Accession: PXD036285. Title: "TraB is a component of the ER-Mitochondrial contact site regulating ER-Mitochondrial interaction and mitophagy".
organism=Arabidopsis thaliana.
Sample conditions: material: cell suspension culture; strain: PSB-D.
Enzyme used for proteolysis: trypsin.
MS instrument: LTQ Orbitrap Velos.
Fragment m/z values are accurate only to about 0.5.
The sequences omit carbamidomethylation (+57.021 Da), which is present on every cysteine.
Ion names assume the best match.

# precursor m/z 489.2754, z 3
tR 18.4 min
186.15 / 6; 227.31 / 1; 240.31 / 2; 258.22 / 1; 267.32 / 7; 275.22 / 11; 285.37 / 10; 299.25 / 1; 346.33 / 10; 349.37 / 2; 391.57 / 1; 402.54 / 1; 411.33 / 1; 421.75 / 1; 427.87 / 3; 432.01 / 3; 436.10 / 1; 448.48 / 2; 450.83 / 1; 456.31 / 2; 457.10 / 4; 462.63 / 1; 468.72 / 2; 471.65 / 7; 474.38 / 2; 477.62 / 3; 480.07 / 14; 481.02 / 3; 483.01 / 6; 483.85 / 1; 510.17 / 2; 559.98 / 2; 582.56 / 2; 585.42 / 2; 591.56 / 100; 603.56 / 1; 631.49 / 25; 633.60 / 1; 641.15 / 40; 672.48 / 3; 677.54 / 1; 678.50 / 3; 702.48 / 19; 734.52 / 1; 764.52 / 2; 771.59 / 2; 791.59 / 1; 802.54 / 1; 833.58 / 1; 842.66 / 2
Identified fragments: y11++ (591.56) | y12++ (641.15) | b3 (285.37) | b3-H2O (267.32) | b2 (186.15) | y6 (672.48) | b7-NH3 (678.50) | y12+++ (427.87) | b10++ (510.17) | y3 (349.37)
Ranking: {"GKVPEIAVSHVSSR": "99%"}
Error: -0.3 ppm
Share of listed intensity explained: 54%
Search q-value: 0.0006